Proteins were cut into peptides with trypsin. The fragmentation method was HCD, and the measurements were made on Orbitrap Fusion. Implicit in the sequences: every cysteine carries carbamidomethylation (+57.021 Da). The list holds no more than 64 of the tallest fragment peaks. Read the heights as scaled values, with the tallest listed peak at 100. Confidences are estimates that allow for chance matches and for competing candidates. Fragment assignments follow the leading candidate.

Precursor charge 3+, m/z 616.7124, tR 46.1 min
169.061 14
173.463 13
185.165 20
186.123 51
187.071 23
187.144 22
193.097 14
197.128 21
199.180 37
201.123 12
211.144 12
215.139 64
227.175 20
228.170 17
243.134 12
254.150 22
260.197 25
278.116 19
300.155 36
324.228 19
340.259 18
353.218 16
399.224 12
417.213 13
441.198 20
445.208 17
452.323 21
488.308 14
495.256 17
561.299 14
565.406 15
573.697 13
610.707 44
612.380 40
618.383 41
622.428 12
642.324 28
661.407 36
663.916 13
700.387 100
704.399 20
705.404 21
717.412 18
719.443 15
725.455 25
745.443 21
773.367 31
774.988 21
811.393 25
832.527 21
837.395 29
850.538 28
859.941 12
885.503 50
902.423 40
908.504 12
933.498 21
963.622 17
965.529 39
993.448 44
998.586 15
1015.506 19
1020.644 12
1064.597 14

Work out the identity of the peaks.
260.197 y2+ +IK; 488.308 y4+ +EV; 700.387 y6+ +PD; 885.503 y8+ +GK; 998.586 y9+ +L; 661.407 y12++ +PLL; 725.455 y13++ +K; 774.988 y14++ +V; 573.697 y16+++ +GI; 187.071 b2+ +EG; 300.155 b3+ +I; 399.224 b4+ +V; 850.538 b8+; 963.622 b9+ +L; 1020.644 b10+ +G; 169.061 b2-H2O+; 719.443 b7-H2O+; 832.527 b8-H2O+; 610.707 p-H2O+++; 324.228 internal-PLL; 340.259 internal-LLL; 441.198 internal-PDEV; 452.323 internal-KPLL; 622.428 internal-PLLLGK

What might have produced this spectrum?
#1 EGIVKPLLLGKPDEVIK, probability 0.99